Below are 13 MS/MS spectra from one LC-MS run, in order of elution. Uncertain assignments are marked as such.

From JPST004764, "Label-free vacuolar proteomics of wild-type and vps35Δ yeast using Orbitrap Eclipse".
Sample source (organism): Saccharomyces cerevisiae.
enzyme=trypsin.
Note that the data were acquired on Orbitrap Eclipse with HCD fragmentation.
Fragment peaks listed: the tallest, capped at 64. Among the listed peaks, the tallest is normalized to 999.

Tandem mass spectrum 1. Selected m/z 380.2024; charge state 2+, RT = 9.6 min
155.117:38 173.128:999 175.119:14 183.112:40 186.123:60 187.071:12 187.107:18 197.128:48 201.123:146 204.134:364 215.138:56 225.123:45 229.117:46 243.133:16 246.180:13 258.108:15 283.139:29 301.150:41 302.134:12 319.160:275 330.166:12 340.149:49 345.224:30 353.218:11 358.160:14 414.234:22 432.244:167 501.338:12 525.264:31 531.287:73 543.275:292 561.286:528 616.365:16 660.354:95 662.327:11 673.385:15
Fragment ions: 175.12 is y1; 345.22 is y3; 531.29 is y5; 229.12 is b2; 201.12 is a2
Shortlist:
#1 EVGEGIR (0.80)
#2 something else (0.20)
Observed mass: 758.390 Da

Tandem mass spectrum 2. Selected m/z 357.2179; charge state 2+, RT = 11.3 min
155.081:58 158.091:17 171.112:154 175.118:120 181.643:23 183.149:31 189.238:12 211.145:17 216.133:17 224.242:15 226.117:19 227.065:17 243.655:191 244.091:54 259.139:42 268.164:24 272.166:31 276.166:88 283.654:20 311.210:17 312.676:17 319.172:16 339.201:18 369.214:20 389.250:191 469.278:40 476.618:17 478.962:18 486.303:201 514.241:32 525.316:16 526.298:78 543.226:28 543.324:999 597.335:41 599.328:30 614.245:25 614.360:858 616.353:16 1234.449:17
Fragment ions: 175.12 is y1; 276.17 is y2; 389.25 is y3; 486.30 is y4; 243.66 is y4^2; 543.32 is y5; 272.17 is y5^2; 614.36 is y6; 171.11 is b2; 158.09 is y1-17; 259.14 is y2-17; 469.28 is y4-17; 525.32 is y5-18; 526.30 is y5-17; 597.34 is y6-17; 155.08 is internal GP; 183.15 is internal PL-28; 211.15 is internal PL; 226.12 is internal AGP; 268.16 is internal GPL; 339.20 is internal AGPL; 369.21 is internal GPLT
Shortlist:
#1 VAGPLTR (0.99)
PTMs: none
Chemical formula: C31H56N10O9
Monoisotopic mass: 712.4232 Da
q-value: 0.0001
Protein match: Dipeptidyl aminopeptidase A (STE13, P33894)
Observed mass: 712.421 Da

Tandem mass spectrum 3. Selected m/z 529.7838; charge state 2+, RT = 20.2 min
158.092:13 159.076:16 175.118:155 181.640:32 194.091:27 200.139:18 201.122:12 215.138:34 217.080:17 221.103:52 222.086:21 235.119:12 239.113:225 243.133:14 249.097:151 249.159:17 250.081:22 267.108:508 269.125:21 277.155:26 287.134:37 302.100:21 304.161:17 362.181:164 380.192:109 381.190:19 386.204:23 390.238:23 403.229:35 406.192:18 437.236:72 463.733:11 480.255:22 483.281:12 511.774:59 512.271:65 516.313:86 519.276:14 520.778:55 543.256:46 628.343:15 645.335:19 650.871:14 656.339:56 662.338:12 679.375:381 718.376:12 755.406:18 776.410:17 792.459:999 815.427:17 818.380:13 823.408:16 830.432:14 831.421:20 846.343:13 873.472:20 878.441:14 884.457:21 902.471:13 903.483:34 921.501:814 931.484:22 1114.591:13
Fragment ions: 175.12 is y1; 304.16 is y2; 403.23 is y3; 516.31 is y4; 679.38 is y5; 792.46 is y6; 921.50 is y7; 267.11 is b2; 380.19 is b3; 543.26 is b4; 656.34 is b5; 755.41 is b6; 884.46 is b7; 158.09 is y1-17; 287.13 is y2-17; 386.20 is y3-17; 903.48 is y7-18; 249.10 is b2-18; 362.18 is b3-18; 239.11 is a2; 628.34 is a5; 520.78 is prec-18^2; 215.14 is internal EI-28; 243.13 is internal EI; 249.16 is internal IY-28; 277.16 is internal IY; 390.24 is internal IYL; 519.28 is internal EIYL
Shortlist:
#1 HEIYLVER (0.99)
PTMs: none
Chemical formula: C48H75N13O14
Monoisotopic mass: 1057.5556 Da
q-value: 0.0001
Protein match: Vacuolar protein sorting-associated protein 45 (VPS45, P38932)
Observed mass: 1057.553 Da

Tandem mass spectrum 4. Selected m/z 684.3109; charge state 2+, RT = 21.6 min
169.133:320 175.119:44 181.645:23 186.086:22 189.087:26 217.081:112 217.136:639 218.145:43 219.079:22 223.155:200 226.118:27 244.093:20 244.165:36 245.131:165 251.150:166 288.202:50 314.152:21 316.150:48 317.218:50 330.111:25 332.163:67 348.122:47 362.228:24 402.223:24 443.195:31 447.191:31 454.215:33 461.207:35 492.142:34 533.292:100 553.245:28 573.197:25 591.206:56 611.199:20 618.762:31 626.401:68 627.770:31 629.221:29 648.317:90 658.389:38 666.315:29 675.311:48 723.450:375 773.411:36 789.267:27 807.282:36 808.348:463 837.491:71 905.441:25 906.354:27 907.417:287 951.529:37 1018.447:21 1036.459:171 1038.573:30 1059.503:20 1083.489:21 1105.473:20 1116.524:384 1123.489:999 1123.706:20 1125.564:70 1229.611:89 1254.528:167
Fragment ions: 317.22 is y3; 533.29 is y5; 648.32 is y6; 808.35 is y7; 907.42 is y8; 454.22 is y8^2; 1036.46 is y9; 1123.49 is y10; 1254.53 is y11; 627.77 is y11^2; 245.13 is b2; 332.16 is b3; 461.21 is b4; 316.15 is y6-17^2; 1018.45 is y9-18; 1105.47 is y10-18; 553.25 is y10-18^2; 618.76 is y11-18^2; 314.15 is b3-18; 443.20 is b4-18; 217.14 is a2; 675.31 is prec-18^2; 189.09 is internal SE-28; 217.08 is internal SE; 219.08 is internal MS; 330.11 is internal MSE-18; 348.12 is internal MSE; 447.19 is internal MSEV; 492.14 is internal C(+57.02)DSE
Shortlist:
#1 IMSEVC(+57.02)DSEVAK (0.99)
PTMs: carbamidomethylation on C6
Chemical formula: C55H94N14O22S2
Monoisotopic mass: 1366.6109 Da
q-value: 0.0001
Protein match: Phosphatidylinositol 4,5-bisphosphate 5-phosphatase INP54 (INP54, Q08227)
Observed mass: 1366.607 Da

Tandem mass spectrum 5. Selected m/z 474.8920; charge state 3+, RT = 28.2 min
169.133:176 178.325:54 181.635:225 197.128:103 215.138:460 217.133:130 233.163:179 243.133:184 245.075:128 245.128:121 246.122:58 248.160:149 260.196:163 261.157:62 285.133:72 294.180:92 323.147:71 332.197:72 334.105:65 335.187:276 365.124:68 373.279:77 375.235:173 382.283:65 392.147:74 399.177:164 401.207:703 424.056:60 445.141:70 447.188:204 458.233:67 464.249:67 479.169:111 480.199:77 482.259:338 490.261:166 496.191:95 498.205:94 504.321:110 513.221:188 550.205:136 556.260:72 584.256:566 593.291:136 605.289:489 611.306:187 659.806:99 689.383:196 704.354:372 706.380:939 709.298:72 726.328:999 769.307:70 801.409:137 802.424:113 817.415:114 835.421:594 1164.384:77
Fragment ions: 248.16 is y2; 482.26 is y4; 611.31 is y5; 726.33 is y6; 399.18 is b3; 513.22 is b4; 584.26 is b5; 464.25 is y4-18; 593.29 is y5-18; 709.30 is y6-17; 496.19 is b4-17; 556.26 is a5; 323.15 is internal HNA; 392.15 is internal DEF
Shortlist:
#1 NFHNAIDEFSTK (0.99)
PTMs: none
Chemical formula: C63H91N17O21
Monoisotopic mass: 1421.6575 Da
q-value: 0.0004
Protein match: Phospholipid-transporting ATPase DNF2 (DNF2, Q12675)
Observed mass: 1421.654 Da
Further peaks fit a co-eluting peptide: IESDMLIK (2+, m/z 474.76): 243.13 is b2; 260.20 is y2; 373.28 is y3; 504.32 is y4; 706.38 is y6; 835.42 is y7

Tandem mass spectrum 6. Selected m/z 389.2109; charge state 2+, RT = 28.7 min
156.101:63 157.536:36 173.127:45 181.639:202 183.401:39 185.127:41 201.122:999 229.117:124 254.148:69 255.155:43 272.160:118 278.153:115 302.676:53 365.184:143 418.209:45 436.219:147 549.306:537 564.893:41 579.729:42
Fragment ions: 278.15 is y2; 365.18 is y3; 436.22 is y4; 549.31 is y5; 229.12 is b2; 418.21 is y4-18; 201.12 is a2; 185.13 is internal LA; 254.15 is internal LAS-18; 272.16 is internal LAS
Shortlist:
#1 DILASMK (0.99)
PTMs: none
Chemical formula: C33H60N8O11S
Monoisotopic mass: 776.4102 Da
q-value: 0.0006
Protein match: Polyol phosphate phosphatase PYP1 (PYP1, P53981)
Observed mass: 776.407 Da

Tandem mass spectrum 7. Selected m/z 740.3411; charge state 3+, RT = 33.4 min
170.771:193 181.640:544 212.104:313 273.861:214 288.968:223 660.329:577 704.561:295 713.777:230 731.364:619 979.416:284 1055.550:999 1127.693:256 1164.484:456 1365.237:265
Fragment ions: 660.33 is y6; 731.36 is y7; 1055.55 is y10; 1164.48 is b10; 212.10 is internal PN
Shortlist:
#1 DYHYTNQGGQPNIAGIDEAR (0.60)
#2 something else (0.40)
Observed mass: 2218.001 Da

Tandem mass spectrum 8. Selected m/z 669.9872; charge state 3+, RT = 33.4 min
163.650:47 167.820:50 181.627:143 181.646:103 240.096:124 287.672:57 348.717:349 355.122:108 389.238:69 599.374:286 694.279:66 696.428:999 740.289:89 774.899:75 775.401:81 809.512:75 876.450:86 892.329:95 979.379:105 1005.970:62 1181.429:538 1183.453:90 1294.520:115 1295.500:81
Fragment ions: 389.24 is y3; 599.37 is y5; 696.43 is y6; 348.72 is y6^2; 809.51 is y7; 774.90 is y14^2; 694.28 is b6; 240.10 is b2-18; 355.12 is b3-18; 979.38 is b9-18; 1181.43 is b11-18; 1294.52 is b12-18; 1295.50 is b12-17; 775.40 is y14^2 isotope
Shortlist:
#1 EQDSPHSESSDLPPILEK (0.90)
PTMs: none
Chemical formula: C85H134N22O34
Monoisotopic mass: 2006.9433 Da
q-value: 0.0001
Protein match: HMG2-induced ER-remodeling protein 1 (HER1, Q12276)
Observed mass: 2006.940 Da

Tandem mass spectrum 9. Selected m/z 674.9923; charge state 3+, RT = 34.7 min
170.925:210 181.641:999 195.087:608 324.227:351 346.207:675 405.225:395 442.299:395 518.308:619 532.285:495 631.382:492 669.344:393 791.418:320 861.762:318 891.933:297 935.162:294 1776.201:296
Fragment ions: 346.21 is y3; 532.29 is y4; 195.09 is b2; 405.23 is b4; 518.31 is b5; 631.38 is b6; 791.42 is b7; 324.23 is internal PII
Shortlist:
#1 GHPIIIC(+57.02)NENDEVWAQK (0.90)
PTMs: carbamidomethylation on C7
Chemical formula: C88H135N25O28S
Monoisotopic mass: 2021.9629 Da
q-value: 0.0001
Protein match: Glutamine--fructose-6-phosphate aminotransferase [isomerizing] (GFA1, P14742)
Observed mass: 2021.955 Da

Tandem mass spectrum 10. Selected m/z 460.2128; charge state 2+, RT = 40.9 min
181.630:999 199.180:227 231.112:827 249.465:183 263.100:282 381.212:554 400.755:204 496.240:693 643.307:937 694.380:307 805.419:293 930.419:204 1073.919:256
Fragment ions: 381.21 is y3; 496.24 is y4; 643.31 is y5
Shortlist:
#1 EFFDSFK (0.99)
PTMs: none
Chemical formula: C45H58N8O13
Monoisotopic mass: 918.4123 Da
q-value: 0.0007
Protein match: Valine/tyrosine/tryptophan amino-acid permease 1 (TAT1, P38085)
Observed mass: 918.411 Da

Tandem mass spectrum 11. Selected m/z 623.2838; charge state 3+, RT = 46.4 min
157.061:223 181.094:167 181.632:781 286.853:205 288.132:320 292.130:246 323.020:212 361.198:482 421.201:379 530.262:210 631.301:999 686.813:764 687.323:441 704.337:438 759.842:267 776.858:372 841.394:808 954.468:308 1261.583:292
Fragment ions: 361.20 is y2; 704.34 is y5; 841.39 is y6; 421.20 is y6^2; 954.47 is y7; 1261.58 is y10; 631.30 is y10^2; 776.86 is y12^2; 686.81 is y11-17^2; 288.13 is a2; 292.13 is internal YQ
Shortlist:
#1 EWYQGSYIHDVEWR (0.90)
PTMs: none
Chemical formula: C87H114N22O25
Monoisotopic mass: 1866.8325 Da
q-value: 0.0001
Protein match: Actin-related protein 2/3 complex subunit 1 (ARC40, P38328)
Observed mass: 1866.830 Da

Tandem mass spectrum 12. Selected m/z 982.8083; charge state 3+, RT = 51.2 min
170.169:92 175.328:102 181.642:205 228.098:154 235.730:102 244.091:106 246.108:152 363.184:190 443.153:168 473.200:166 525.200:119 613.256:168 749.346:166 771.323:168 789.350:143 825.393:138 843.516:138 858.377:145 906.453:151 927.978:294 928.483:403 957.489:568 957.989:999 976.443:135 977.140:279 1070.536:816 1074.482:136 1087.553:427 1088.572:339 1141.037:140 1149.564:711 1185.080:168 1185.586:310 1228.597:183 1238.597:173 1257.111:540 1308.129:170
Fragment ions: 843.52 is y7; 957.49 is y18^2; 1070.54 is y20^2; 1149.56 is y22^2; 1185.08 is y23^2; 1228.60 is y24^2; 1257.11 is y25^2; 246.11 is b3; 1141.04 is y22-17^2; 228.10 is b3-18; 473.20 is b6-18; 789.35 is b10-18; 977.14 is prec-17^3; 957.99 is y18^2 isotope; 1185.59 is y23^2 isotope
Shortlist:
#1 SGTSTGSAGTPEPGSGEKGDDIDLDELLLK (0.90)
PTMs: none
Chemical formula: C122H200N32O52
Monoisotopic mass: 2945.3989 Da
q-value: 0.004
Protein match: ISWI chromatin-remodeling complex ATPase ISW1 (ISW1, P38144)
Observed mass: 2945.403 Da

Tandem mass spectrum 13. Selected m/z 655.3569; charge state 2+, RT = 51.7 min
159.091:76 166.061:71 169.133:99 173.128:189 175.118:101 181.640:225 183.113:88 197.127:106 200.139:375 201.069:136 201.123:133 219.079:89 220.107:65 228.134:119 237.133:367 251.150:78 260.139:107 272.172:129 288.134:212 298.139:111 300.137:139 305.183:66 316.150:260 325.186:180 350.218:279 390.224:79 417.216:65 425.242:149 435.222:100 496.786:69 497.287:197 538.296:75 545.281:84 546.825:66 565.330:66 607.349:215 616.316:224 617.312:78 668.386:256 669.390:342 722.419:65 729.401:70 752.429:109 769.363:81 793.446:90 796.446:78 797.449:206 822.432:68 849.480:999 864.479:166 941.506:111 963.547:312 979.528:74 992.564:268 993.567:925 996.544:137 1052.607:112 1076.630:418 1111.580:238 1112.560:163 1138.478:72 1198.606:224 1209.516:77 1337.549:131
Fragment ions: 175.12 is y1; 272.17 is y2; 668.39 is y5; 796.45 is y6; 992.56 is y8; 496.79 is y8^2; 219.08 is b2; 201.07 is b2-18; 300.14 is b3-18; 159.09 is imm. W
Shortlist:
#1 MSVPVQPWLPR (0.90)
PTMs: none
Chemical formula: C61H96N16O14S
Monoisotopic mass: 1308.7013 Da
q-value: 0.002
Protein match: Protein ASG7 (ASG7, P46993)
Observed mass: 1308.699 Da
Further peaks fit a co-eluting peptide: ISDFPTIYSLR (2+, m/z 656.35): 201.12 is b2; 316.15 is b3; 538.30 is y4; 752.43 is y6; 849.48 is y7; 996.54 is y8; 1111.58 is y9; 1198.61 is y10